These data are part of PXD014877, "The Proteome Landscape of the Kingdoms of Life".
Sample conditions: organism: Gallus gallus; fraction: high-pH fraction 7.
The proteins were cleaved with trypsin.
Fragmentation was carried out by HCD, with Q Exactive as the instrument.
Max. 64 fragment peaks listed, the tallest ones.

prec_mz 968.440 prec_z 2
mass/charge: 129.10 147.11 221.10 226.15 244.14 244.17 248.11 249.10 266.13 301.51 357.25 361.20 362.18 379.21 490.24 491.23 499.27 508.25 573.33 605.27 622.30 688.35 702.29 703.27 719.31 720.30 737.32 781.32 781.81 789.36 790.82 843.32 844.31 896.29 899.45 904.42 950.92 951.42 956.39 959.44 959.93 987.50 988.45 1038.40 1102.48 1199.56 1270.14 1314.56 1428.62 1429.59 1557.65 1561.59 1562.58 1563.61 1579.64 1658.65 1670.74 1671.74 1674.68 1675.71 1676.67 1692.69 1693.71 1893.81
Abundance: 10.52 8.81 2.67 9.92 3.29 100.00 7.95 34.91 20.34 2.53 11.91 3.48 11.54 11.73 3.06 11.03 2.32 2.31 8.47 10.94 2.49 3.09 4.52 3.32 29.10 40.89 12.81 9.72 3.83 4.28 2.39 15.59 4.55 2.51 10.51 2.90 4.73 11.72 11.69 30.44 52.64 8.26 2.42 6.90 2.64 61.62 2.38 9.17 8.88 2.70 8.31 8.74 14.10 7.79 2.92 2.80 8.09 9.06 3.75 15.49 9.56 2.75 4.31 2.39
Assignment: QHLENDPGNNEDTDIPK
P(correct): 99%
Modified residues: none
Formula: C79H122N24O33
Explained intensity: 82%
Backbone bonds with an ion: 12 of 16
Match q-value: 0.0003
Precursor neutral mass: 1934.865 Da
Stretches of unproven order: G8-E11, T13-D14
Fragment annotation: 129.10: y1-H2O+ | 147.11: y1+ | 226.15: y2-H2O+ | 244.17: y2+ | 248.11: b2-H2O+ | 249.10: b2-NH3+ | 266.13: b2+ | 357.25: y3+ | 361.20: b3-H2O+ | 362.18: b3-NH3+ | 379.21: b3+ | 490.24: b4-H2O+ | 491.23: b4-NH3+ | 508.25: b4+ | 573.33: y5+ | 605.27: b5-NH3+ | 622.30: b5+ | 688.35: y6+ | 719.31: b6-H2O+ | 720.30: b6-NH3+ | 737.32: b6+ | 781.32: b14-H2O++ | 781.81: b14-NH3++ | 904.42: y16++ | 959.44: prec-H2O++ | 959.93: prec-NH3++ | 1102.48: y10+ | 1199.56: y11+ | 1314.56: y12+ | 1428.62: y13+ | 1557.65: y14+ | 1561.59: b14-H2O+ | 1562.58: b14-NH3+ | 1579.64: b14+ | 1670.74: y15+ | 1671.74: y15+ iso1 | 1674.68: b15-H2O+ | 1675.71: b15-NH3+ | 1692.69: b15+